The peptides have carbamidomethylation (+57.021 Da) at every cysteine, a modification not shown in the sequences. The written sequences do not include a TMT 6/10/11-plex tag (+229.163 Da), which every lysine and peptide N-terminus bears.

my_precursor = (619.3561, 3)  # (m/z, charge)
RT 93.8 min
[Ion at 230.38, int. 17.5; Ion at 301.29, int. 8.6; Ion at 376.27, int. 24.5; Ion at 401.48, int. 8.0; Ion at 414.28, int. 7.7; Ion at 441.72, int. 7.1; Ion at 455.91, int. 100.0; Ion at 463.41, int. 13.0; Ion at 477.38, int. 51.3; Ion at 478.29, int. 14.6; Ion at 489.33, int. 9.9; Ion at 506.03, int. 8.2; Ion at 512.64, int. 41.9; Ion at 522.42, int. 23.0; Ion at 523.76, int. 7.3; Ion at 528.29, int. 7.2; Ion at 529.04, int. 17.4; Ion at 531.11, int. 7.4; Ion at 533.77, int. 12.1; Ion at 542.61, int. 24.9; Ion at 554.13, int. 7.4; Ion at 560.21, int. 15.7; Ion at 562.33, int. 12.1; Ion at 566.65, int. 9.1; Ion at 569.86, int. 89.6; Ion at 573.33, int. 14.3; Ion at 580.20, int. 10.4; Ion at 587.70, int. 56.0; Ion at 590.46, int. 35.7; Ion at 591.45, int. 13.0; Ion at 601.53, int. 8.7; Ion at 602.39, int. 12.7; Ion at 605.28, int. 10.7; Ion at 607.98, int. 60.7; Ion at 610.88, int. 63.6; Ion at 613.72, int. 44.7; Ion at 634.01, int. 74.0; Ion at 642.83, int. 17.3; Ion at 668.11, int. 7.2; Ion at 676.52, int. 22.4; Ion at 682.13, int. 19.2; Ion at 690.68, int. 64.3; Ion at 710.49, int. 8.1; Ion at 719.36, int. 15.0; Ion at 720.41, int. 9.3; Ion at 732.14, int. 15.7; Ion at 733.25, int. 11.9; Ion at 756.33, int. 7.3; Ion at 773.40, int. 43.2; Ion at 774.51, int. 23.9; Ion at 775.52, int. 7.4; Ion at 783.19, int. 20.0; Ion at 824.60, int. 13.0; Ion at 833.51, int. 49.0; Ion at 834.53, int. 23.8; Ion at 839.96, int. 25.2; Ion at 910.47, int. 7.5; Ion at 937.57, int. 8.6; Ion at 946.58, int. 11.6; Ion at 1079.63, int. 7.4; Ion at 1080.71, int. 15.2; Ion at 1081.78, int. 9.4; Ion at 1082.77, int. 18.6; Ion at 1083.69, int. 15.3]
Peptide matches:
1) DIDTVHLNEITK 99%
Modifications: only the fixed ones
Elemental formula: C76[13C]8H140N18[15N]2O26
Theoretical neutral mass: 1855.0457 Da
Mass error: +0.4 ppm
Explained intensity: 48%
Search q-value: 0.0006
Protein match: Inositol 5-phosphatase 1 (PAPYR_5966, A0ABQ8UG99)
Taxon: Paratrimastix pyriformis
Observed mass: 1855.046 Da
Fragment assignments:
[Ion at 230.38, int. 17.5 [none]; Ion at 301.29, int. 8.6 [none]; Ion at 376.27, int. 24.5 [y1]; Ion at 401.48, int. 8.0 [none]; Ion at 414.28, int. 7.7 [none]; Ion at 441.72, int. 7.1 [none]; Ion at 455.91, int. 100.0 [b6^2]; Ion at 463.41, int. 13.0 [none]; Ion at 477.38, int. 51.3 [y2]; Ion at 478.29, int. 14.6 [y2+i]; Ion at 489.33, int. 9.9 [none]; Ion at 506.03, int. 8.2 [none]; Ion at 512.64, int. 41.9 [b7^2]; Ion at 522.42, int. 23.0 [none]; Ion at 523.76, int. 7.3 [none]; Ion at 528.29, int. 7.2 [none]; Ion at 529.04, int. 17.4 [none]; Ion at 531.11, int. 7.4 [none]; Ion at 533.77, int. 12.1 [none]; Ion at 542.61, int. 24.9 [y7^2]; Ion at 554.13, int. 7.4 [none]; Ion at 560.21, int. 15.7 [none]; Ion at 562.33, int. 12.1 [none]; Ion at 566.65, int. 9.1 [none]; Ion at 569.86, int. 89.6 [none]; Ion at 573.33, int. 14.3 [b3]; Ion at 580.20, int. 10.4 [none]; Ion at 587.70, int. 56.0 [none]; Ion at 590.46, int. 35.7 [y3]; Ion at 591.45, int. 13.0 [y3+i]; Ion at 601.53, int. 8.7 [none]; Ion at 602.39, int. 12.7 [none]; Ion at 605.28, int. 10.7 [none]; Ion at 607.98, int. 60.7 [none]; Ion at 610.88, int. 63.6 [none]; Ion at 613.72, int. 44.7 [prec-H2O^3]; Ion at 634.01, int. 74.0 [b9^2]; Ion at 642.83, int. 17.3 [none]; Ion at 668.11, int. 7.2 [none]; Ion at 676.52, int. 22.4 [none]; Ion at 682.13, int. 19.2 [none]; Ion at 690.68, int. 64.3 [b10^2]; Ion at 710.49, int. 8.1 [none]; Ion at 719.36, int. 15.0 [y4]; Ion at 720.41, int. 9.3 [none]; Ion at 732.14, int. 15.7 [b11-H2O^2]; Ion at 733.25, int. 11.9 [none]; Ion at 756.33, int. 7.3 [none]; Ion at 773.40, int. 43.2 [b5]; Ion at 774.51, int. 23.9 [b5+i]; Ion at 775.52, int. 7.4 [none]; Ion at 783.19, int. 20.0 [none]; Ion at 824.60, int. 13.0 [none]; Ion at 833.51, int. 49.0 [y5]; Ion at 834.53, int. 23.8 [y5+i]; Ion at 839.96, int. 25.2 [none]; Ion at 910.47, int. 7.5 [b6]; Ion at 937.57, int. 8.6 [none]; Ion at 946.58, int. 11.6 [y6]; Ion at 1079.63, int. 7.4 [none]; Ion at 1080.71, int. 15.2 [none]; Ion at 1081.78, int. 9.4 [none]; Ion at 1082.77, int. 18.6 [none]; Ion at 1083.69, int. 15.3 [none]]

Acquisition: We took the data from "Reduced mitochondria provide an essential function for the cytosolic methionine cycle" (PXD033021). Organism of origin: Paratrimastix pyriformis. Conditions of this sample: material: cells; tmt channels: differential centrifugation subcellular fractions (LOPIT). Proteolysis: trypsin. Fragmentation: CID; instrument: Orbitrap Fusion. Low-resolution MS/MS; allow 0.5 m/z on fragment masses.